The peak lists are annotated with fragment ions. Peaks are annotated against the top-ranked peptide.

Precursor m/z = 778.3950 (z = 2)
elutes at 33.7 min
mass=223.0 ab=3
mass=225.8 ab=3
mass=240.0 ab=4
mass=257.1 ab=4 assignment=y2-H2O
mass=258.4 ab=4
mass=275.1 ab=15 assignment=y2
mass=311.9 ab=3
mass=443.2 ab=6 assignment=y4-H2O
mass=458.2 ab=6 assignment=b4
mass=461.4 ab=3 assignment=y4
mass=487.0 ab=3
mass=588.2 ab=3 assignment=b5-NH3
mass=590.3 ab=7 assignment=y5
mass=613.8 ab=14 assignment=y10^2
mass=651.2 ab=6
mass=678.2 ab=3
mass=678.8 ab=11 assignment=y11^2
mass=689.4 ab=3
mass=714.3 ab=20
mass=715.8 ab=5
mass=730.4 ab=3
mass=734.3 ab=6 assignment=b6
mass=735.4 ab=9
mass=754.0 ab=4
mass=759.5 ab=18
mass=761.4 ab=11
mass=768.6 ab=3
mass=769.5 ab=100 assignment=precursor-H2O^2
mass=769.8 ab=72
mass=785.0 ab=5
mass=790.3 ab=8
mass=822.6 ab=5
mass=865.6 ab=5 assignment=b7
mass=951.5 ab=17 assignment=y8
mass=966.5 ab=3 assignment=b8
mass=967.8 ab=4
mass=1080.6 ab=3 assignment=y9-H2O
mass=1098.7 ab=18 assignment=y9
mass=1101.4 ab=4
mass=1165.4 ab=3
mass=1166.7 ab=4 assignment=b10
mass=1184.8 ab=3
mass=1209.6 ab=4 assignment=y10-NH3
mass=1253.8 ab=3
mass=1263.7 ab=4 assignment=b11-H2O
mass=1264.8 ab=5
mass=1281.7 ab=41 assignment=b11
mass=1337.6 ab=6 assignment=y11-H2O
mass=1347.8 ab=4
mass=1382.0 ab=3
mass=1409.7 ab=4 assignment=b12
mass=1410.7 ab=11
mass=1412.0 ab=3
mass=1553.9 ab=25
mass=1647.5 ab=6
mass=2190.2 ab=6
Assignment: VTEKFEMTEADKK
P(correct): 99%
Mods: none
Molecular formula: C67H110N16O24S
Intensity explained: 51%
Cleavages seen: 11 of 12
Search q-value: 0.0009
Protein's organism: Desulfonema magnum
Measured neutral mass: 1554.775 Da

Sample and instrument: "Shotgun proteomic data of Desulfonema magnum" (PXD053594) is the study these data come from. The biological material was derived from Desulfonema magnum str. Montpellier. The sample: material: cells; medium: 4-hydroxybenzoate; extract: whole-cell lysate, in-solution tryptic digest (shotgun). Digestion enzyme: trypsin. Spectra were acquired on Bruker Daltonics amaZon series. Fragment masses are of low resolution, good to about 0.5 m/z.